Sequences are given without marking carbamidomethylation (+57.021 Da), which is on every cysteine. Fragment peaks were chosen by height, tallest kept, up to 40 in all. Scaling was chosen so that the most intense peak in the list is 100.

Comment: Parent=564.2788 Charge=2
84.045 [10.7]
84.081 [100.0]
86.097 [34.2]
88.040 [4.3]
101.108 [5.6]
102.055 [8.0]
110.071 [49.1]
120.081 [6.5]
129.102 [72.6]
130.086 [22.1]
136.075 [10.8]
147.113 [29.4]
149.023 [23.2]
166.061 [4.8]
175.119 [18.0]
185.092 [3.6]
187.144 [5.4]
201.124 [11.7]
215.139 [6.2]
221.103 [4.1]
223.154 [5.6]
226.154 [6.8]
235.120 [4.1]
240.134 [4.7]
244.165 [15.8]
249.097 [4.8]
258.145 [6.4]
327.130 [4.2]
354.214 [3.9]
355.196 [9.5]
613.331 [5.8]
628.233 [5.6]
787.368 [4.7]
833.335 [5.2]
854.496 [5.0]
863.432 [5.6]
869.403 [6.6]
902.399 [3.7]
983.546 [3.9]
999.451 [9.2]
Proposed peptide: KPDNWDQPK - 0.99
PTMs: none
Theoretical neutral mass: 1126.5407 Da
Share of listed intensity explained: 56%
Precursor neutral mass: 1126.543 Da
What each peak is:
84.045 [10.7] (imm. Q-NH3)
84.081 [100.0] (imm. K-NH3)
86.097 [34.2] (unassigned)
88.040 [4.3] (imm. D)
101.108 [5.6] (a1+)
102.055 [8.0] (unassigned)
110.071 [49.1] (unassigned)
120.081 [6.5] (unassigned)
129.102 [72.6] (y1-H2O+)
130.086 [22.1] (y1-NH3+)
136.075 [10.8] (unassigned)
147.113 [29.4] (y1+)
149.023 [23.2] (unassigned)
166.061 [4.8] (unassigned)
175.119 [18.0] (unassigned)
185.092 [3.6] (unassigned)
187.144 [5.4] (unassigned)
201.124 [11.7] (unassigned)
215.139 [6.2] (unassigned)
221.103 [4.1] (unassigned)
223.154 [5.6] (unassigned)
226.154 [6.8] (b2+)
235.120 [4.1] (unassigned)
240.134 [4.7] (unassigned)
244.165 [15.8] (y2+)
249.097 [4.8] (unassigned)
258.145 [6.4] (unassigned)
327.130 [4.2] (int. PDN)
354.214 [3.9] (y3-H2O+)
355.196 [9.5] (y3-NH3+)
613.331 [5.8] (unassigned)
628.233 [5.6] (int. PDNWD)
787.368 [4.7] (y6+)
833.335 [5.2] (unassigned)
854.496 [5.0] (unassigned)
863.432 [5.6] (unassigned)
869.403 [6.6] (unassigned)
902.399 [3.7] (y7+)
983.546 [3.9] (unassigned)
999.451 [9.2] (y8+)

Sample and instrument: The material is from Schistosoma mansoni. Conditions of this sample: material: male posterior third (back end); time: adult, 45 days after mouse infection; sex: male. Proteolysis: trypsin.